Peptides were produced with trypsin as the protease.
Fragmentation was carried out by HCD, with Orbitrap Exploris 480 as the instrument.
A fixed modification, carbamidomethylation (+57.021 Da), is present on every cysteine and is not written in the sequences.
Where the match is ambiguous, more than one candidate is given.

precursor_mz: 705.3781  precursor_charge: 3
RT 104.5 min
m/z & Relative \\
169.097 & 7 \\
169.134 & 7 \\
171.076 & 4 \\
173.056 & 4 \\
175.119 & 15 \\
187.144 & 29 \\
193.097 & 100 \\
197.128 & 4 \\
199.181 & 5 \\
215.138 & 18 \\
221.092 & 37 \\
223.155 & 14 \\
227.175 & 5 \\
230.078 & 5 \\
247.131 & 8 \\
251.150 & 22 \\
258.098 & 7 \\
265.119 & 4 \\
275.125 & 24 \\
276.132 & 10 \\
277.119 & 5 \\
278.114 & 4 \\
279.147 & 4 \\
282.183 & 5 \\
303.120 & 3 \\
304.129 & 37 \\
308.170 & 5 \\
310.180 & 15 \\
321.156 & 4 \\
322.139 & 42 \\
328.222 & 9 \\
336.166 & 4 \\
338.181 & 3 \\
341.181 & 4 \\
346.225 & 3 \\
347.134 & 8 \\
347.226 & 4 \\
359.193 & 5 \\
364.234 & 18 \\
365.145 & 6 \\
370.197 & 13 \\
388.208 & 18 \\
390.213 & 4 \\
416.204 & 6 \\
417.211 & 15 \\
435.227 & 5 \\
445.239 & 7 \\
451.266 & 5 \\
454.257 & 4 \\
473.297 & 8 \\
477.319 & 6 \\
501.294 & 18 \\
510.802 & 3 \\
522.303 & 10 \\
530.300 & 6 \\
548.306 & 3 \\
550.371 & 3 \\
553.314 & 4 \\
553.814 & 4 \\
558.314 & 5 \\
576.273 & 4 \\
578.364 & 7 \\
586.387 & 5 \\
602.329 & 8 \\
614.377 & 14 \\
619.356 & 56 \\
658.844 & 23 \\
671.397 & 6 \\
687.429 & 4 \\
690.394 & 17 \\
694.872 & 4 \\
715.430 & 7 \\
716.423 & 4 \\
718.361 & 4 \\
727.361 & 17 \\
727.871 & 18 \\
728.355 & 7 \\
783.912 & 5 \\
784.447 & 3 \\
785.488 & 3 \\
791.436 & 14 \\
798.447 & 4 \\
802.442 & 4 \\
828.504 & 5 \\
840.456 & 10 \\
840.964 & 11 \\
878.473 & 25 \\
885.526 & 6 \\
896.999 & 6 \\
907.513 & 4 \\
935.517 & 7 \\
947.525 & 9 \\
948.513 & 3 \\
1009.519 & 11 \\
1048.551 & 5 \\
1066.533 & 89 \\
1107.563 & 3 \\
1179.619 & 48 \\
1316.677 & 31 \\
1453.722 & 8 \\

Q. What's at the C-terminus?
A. R (arginine).

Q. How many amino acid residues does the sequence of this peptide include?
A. The peptide is 19 residues long.

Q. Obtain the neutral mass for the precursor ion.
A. The m/z less the proton mass (1.00728), all multiplied by 3, is 2113.112 Da.

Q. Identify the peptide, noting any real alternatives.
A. GYTILIHHIGMSTAPALYR (99%)

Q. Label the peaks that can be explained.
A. internal AP 169.097; y1 175.119; internal TI-CO 187.144; a2 193.097; internal TI-H2O 197.128; internal IL-CO 199.181; internal TI 215.138; b2 221.092; internal IH-CO 223.155; internal IL 227.175; internal HH-CO 247.131; internal IH 251.150; internal YT 265.119; internal HH 275.125; internal PAL 282.183; b3-H2O 304.129; internal HIG 308.170; y5²⁺ 310.180; y2-NH3 321.156; b3 322.139; internal TIL 328.222; y2 338.181; internal TAPA 341.181; internal LIH 364.234; internal IHH 388.208; b4-H2O 417.211; b4 435.227; y3 451.266; internal ILIH 477.319; internal LIHH 501.294; y4 522.303; b5-H2O 530.300; b5 548.306; b10²⁺ 553.314; b10²⁺ iso1 553.814; y5-NH3 602.329; y5 619.356; y12²⁺ 658.844; y6 690.394; y13-H2O²⁺ 718.361; y13²⁺ 727.361; y14²⁺ 783.912; y7 791.436; b7 798.447; y15²⁺ 840.456; y15²⁺ iso1 840.964; y8 878.473; y16²⁺ 896.999; a8 907.513; b8 935.517; y17²⁺ 947.525; y9 1009.519; y10 1066.533; y11 1179.619; y12 1316.677; y13 1453.722

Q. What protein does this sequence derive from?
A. Extra-cytoplasmic Solute Receptor (bug, Q1LS60), residues 89 to 107.

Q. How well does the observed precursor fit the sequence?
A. Calculated m/z: 705.3787; error: -0.8 ppm.

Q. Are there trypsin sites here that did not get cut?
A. No missed cleavages.